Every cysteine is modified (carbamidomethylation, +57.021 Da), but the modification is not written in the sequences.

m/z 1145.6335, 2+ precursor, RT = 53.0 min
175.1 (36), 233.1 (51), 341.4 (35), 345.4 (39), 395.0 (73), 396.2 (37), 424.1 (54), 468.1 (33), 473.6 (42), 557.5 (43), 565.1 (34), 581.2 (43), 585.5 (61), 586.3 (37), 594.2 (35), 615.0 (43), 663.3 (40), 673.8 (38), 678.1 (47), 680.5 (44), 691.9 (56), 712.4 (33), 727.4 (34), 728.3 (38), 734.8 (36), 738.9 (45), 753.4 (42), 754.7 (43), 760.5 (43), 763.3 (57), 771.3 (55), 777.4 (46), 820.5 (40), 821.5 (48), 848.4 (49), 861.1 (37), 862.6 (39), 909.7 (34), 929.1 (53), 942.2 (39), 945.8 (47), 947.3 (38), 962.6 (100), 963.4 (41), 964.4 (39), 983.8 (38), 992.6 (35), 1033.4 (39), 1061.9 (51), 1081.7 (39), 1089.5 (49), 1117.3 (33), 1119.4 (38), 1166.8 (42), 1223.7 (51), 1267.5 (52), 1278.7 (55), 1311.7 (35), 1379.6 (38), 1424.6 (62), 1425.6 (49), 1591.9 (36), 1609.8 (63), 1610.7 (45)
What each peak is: 175.1 is y1, 820.5 is y7, 962.6 is y9, 1061.9 is y10, 1424.6 is y13, 1425.6 is y13 isotope, 1609.8 is y15, 1610.7 is y15 isotope
Rank 1: ALVIGGGIANFTDVAATFNGIIR, high
Modified residues: none
Formula: C104H168N28O30
Mass error: +1.9 ppm
Matched intensity: 16%
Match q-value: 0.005
Neutral mass: 2289.252 Da
Stretches of unproven order: A1-I8, A9-N10, F11-D13, T17-I22

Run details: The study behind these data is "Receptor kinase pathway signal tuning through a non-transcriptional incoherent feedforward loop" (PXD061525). This one is from Arabidopsis thaliana. Digestion: trypsin. Instrument for these spectra: Orbitrap Fusion. The fragment scans are low resolution (about ±0.5 m/z).